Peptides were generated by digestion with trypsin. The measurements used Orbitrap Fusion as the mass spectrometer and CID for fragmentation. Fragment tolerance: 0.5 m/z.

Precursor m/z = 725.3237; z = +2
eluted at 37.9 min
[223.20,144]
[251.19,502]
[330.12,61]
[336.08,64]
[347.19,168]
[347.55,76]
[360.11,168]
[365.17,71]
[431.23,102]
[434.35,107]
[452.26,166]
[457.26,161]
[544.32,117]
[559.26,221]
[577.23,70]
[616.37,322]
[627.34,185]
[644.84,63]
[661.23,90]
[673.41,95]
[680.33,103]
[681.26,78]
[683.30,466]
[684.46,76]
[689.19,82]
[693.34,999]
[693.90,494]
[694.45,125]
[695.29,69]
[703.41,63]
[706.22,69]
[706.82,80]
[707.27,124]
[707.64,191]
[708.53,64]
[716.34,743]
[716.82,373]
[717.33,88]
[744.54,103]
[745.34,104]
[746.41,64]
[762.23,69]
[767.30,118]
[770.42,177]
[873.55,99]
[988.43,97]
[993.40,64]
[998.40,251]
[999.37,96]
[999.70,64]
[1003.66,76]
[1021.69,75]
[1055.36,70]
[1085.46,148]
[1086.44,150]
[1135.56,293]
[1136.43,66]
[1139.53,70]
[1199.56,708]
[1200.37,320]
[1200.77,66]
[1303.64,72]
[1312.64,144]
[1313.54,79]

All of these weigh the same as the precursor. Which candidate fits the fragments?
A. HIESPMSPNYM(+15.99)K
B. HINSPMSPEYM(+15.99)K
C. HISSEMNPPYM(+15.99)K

(B)

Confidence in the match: high
Matched peaks: a2 at 223.20, b2 at 251.19, b3-18 at 347.19, b3 at 365.17, b4-18 at 434.35, b4 at 452.26, y3 at 457.26, b6 at 680.33, y5 at 683.30, y5 isotope at 684.46, prec-18^2 at 716.34, b7 at 767.30, y6 at 770.42, b9 at 993.40, y8 at 998.40, y8 isotope at 999.37, y9 at 1085.46, b10-17 at 1139.53, y10 at 1199.56, y10 isotope at 1200.37, b11 at 1303.64, y11 at 1312.64, y11 isotope at 1313.54